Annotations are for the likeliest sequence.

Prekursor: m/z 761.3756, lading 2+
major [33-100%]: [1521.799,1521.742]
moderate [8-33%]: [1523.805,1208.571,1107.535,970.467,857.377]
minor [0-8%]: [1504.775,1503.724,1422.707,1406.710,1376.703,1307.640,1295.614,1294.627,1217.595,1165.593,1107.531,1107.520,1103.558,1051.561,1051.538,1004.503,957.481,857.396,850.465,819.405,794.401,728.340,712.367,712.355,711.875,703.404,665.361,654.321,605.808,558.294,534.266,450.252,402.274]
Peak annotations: 450.25 (y4); 728.34 (y6); 857.38 (y7); 970.47 (y8); 1107.52 (y9); 1208.57 (y10); 1307.64 (y11); 654.32 (y11^2+); 1406.71 (y12); 665.36 (b6); 794.40 (b7); 957.48 (b8); 534.27 (b5-H2O); 1521.74 (precursor)
Top hit: DVVTHIEYDAFGR (confidence 99%)
Monoisotopic mass: 1520.7260 Da | Mass error: +7.0 ppm | Backbone bonds with an ion: 9 of 12
Probable co-eluting peptide: VKENSNFTAELAAK/2 at m/z 761.40, with 402.27 (y4); 703.40 (y7); 819.41 (b7); 850.47 (y8); 1051.54 (y10); 1165.59 (y11); 1294.63 (y12)

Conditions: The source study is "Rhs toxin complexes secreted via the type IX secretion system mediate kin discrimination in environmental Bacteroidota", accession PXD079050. Organism: Chryseobacterium nematophagum. Experimental condition: material: culture supernatant (secreted proteins); genotype: wild type; time: overnight culture; extract: TCA precipitation. Peptides were generated by digestion with trypsin. Note that the instrument was timsTOF HT.